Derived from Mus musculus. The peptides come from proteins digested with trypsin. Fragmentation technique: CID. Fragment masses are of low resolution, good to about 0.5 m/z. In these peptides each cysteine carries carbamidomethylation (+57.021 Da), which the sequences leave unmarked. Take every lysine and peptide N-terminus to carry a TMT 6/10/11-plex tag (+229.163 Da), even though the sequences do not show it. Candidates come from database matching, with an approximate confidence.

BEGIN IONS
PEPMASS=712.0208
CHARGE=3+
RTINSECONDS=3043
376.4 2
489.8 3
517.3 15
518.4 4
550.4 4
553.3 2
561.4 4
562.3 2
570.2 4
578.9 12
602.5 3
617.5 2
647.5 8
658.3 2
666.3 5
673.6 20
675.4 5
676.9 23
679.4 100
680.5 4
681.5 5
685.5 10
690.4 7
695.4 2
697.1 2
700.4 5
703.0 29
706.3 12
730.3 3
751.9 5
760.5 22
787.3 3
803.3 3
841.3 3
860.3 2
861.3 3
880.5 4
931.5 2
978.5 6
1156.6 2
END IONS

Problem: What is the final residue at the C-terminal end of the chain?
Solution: That is lysine (K).

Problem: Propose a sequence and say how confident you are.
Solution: AFS(ph)PEHGPAQQNGQK
How sure: confident, 99%

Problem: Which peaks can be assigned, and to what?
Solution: p-H3PO4+++ = 679.4; y11-H2O++ = 703.0; y12++ = 760.5; b3-H3PO4 = 517.3; p-H2O+++ = 706.3; y9++ = 578.9; y10++ = 647.5; b6 = 978.5; y4 = 675.4; b11-H3PO4++ = 681.5; b10++ = 666.3; y3 = 561.4; y8++ = 550.4; b6-H3PO4 = 880.5; b12++ = 787.3; b9++ = 602.5; b11++ = 730.3; b5 = 841.3; b6++ = 489.8; y5 = 803.3; y6 = 931.5; y1 = 376.4; y9 = 1156.6; y4-NH3 = 658.3; b10-H3PO4++ = 617.5; b9-H3PO4++ = 553.3; y3 M+1 = 562.3

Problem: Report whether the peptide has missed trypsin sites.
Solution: Missed cleavages: none.

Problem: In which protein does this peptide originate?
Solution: Protein shisa-9 (Shisa9, Q9CZN4), residues 335 to 349.

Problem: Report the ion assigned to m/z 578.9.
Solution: m/z 578.9 is identified as y9++, representing the last 9 residues (GPAQQNGQK), charge 2+.

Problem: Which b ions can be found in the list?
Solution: b5, b6, b9, b10, b11 and b12.